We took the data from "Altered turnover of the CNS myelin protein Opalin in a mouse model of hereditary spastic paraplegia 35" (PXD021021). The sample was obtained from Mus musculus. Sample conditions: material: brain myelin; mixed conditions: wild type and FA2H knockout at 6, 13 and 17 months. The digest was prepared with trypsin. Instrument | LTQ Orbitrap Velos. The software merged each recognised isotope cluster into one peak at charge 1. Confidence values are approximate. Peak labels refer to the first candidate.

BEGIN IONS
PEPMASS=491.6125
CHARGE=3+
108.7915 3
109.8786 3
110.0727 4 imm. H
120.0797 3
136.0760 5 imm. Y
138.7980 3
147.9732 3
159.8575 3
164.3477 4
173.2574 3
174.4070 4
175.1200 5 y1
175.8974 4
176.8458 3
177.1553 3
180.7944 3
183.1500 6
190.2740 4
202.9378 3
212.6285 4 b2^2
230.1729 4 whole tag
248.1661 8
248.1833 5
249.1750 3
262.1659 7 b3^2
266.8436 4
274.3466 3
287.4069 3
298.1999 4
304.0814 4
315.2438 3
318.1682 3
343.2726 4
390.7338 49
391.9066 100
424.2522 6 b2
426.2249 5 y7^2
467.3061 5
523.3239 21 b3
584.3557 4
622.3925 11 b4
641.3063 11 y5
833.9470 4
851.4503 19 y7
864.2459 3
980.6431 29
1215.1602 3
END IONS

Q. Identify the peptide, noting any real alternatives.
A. [+229.1629]-HGVVPLATYMR (0.99)

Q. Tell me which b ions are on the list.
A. b2, b3 and b4.

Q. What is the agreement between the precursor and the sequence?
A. Compared with the calculated m/z (491.6130), the error amounts to -1.1 ppm.